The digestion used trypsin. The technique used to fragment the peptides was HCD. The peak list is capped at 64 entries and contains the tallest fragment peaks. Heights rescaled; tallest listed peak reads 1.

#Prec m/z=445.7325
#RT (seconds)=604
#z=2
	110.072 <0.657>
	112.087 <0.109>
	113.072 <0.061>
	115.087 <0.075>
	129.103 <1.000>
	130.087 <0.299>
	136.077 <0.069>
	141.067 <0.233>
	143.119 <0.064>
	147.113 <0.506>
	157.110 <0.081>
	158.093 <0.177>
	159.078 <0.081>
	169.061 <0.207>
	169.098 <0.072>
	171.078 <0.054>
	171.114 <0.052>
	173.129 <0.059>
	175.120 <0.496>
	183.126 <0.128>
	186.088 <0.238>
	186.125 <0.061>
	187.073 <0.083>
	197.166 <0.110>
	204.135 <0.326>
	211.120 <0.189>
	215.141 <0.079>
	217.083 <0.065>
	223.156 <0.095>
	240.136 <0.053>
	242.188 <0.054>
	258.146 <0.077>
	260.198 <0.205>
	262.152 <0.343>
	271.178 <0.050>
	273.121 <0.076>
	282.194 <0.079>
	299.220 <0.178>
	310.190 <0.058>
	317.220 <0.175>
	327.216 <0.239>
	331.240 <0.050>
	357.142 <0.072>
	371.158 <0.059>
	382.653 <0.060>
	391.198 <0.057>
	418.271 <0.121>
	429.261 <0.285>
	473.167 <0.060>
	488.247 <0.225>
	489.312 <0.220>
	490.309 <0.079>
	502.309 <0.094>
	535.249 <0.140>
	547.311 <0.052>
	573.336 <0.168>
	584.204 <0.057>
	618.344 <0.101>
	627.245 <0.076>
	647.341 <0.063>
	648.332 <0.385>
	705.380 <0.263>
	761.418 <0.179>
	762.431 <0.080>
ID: ANSEATLGK (prob. 99%)
Modified residues: none
Calculated monoisotopic mass: 889.4505 Da
Error: -0.1 ppm
Backbone bonds with an ion: 6 of 8
Neutral mass: 889.450 Da
Stretches of unproven order: A1-N2, E4-A5
Peaks accounted for: {"y1-H2O": 129.103, "y1-NH3": 130.087, "y1": 147.113, "a2": 158.093, "b2-NH3": 169.061, "b2": 186.088, "y2-H2O": 186.125, "y2": 204.135, "b3": 273.121, "y3": 317.220, "y4": 418.271, "y6": 618.344, "y7": 705.380}